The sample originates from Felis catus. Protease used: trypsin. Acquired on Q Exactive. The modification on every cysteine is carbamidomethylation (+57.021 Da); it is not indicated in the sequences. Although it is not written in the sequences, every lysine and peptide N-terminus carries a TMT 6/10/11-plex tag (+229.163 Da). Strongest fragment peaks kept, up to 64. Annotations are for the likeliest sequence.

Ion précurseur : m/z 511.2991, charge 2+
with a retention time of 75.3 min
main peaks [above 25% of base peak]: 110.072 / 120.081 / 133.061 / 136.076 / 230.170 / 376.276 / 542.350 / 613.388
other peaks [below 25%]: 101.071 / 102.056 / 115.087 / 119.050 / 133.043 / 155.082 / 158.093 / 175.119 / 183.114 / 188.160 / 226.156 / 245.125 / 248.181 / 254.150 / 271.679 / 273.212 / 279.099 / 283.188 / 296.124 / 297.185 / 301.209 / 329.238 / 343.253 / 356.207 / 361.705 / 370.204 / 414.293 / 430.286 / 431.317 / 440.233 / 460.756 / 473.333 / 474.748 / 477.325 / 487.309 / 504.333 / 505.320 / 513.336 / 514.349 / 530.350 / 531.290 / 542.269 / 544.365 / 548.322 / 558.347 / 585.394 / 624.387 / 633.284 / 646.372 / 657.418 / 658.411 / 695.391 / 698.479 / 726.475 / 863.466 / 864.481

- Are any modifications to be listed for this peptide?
  None to report.

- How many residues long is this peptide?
  The peptide has 7 residues.

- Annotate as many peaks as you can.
  101.071 is Q immonium, 133.061 is y1+, 136.076 is Y immonium, 230.170 is whole tag, 273.212 is a1+, 279.099 is y2-NH3+, 296.124 is y2+, 301.209 is b1+, 414.293 is b2+, 514.349 is a3+, 542.350 is b3+, 585.394 is a4+, 613.388 is b4+, 698.479 is a5+, 726.475 is b5+

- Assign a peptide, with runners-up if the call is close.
  1. ALQAIYN, 98%

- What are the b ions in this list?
  b1, b2, b3, b4 and b5.

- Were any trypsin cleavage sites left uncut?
  No missed sites.

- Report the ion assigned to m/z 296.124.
  The identity of the m/z 296.124 peak is y2+: the last 2 residues (YN), charge 1+.

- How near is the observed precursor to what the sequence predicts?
  Calculated m/z 511.2976 implies an error of +2.9 ppm.